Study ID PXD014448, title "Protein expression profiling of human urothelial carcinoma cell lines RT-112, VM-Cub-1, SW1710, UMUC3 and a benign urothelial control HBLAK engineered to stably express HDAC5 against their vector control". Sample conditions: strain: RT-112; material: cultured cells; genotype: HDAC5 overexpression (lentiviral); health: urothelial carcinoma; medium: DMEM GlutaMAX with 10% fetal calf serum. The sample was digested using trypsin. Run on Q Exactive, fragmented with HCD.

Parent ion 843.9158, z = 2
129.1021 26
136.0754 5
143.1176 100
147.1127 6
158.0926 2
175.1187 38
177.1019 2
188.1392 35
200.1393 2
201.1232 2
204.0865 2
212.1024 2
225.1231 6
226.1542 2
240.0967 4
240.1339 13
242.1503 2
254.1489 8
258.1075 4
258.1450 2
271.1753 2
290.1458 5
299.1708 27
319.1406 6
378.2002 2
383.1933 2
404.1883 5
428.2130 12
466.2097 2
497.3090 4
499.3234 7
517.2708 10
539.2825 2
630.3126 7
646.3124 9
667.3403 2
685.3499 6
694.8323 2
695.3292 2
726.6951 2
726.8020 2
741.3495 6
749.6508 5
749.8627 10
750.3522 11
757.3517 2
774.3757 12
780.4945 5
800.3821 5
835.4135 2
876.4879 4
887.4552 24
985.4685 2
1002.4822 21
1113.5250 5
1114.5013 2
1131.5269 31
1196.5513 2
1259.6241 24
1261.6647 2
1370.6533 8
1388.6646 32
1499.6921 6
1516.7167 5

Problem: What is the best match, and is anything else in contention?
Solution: [+57.0215]-LQEKEDLQELNDR
ID confidence: very likely
Alternative assignments: -

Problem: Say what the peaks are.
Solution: 175.1187 y1 | 290.1458 y2 | 404.1883 y3 | 517.2708 y4 | 646.3124 y5 | 774.3757 y6 | 887.4552 y7 | 1002.4822 y8 | 1131.5269 y9 | 1259.6241 y10 | 630.3126 y10(2+) | 1388.6646 y11 | 694.8323 y11(2+) | 1516.7167 y12 | 299.1708 b2 | 428.2130 b3 | 685.3499 b5 | 800.3821 b6 | 158.0926 y1-17 | 757.3517 y6-17 | 1113.5250 y9-18 | 1114.5013 y9-17 | 1370.6533 y11-18 | 1499.6921 y12-17 | 749.8627 y12-18(2+) | 750.3522 y12-17(2+) | 539.2825 b4-17 | 667.3403 b5-18 | 143.1176 a1 | 271.1753 a2 | 240.0967 int(QE-18) | 240.1339 int(EK-18) | 242.1503 int(LQ) | 258.1075 int(QE) | 258.1450 int(EK) | 695.3292 y11(2+)+i

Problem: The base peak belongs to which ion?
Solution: The peak at m/z 143.1176 comes from a1, that is, the first residue (L), charge 1+, minus CO.

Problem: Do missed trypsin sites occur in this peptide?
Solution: No cut occurred after K4, so the count is 1.

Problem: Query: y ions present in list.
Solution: y1, y2, y3, y4, y5, y6, y7, y8, y9, y10, y11 and y12.